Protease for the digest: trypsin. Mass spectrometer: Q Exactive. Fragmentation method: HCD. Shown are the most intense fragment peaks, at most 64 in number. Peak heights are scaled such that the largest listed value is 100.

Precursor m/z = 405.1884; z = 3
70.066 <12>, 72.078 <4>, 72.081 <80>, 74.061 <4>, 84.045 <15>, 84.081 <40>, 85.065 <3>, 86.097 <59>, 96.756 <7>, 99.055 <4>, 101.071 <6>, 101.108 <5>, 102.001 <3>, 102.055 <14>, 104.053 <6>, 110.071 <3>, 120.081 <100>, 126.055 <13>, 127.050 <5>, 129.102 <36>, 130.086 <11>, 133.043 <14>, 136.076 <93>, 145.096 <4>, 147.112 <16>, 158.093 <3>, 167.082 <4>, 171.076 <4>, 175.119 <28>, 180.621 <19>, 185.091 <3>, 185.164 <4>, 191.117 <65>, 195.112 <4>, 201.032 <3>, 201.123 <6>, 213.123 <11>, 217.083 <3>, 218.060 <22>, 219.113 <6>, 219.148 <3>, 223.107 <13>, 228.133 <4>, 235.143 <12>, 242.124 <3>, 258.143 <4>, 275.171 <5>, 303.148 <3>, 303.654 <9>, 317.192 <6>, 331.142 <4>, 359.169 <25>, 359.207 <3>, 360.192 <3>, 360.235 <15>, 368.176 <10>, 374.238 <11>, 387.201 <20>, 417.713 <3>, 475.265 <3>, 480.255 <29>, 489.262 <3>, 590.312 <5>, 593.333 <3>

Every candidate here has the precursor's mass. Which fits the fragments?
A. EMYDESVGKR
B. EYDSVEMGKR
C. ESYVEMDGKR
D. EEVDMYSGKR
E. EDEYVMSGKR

ESYVEMDGKR (C).

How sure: 0.99
Fragment assignments:
y1	175.119
y3	360.235
y3^2+	180.621
y4	475.265
y5^2+	303.654
y6^2+	368.176
y7^2+	417.713
b2	217.083
y1-17	158.093
y6-18^2+	359.169
a1	102.055
imm. V	72.081
imm. E-18	84.045
imm. K-17	84.081
imm. K	101.108
imm. M	104.053
imm. Y	136.076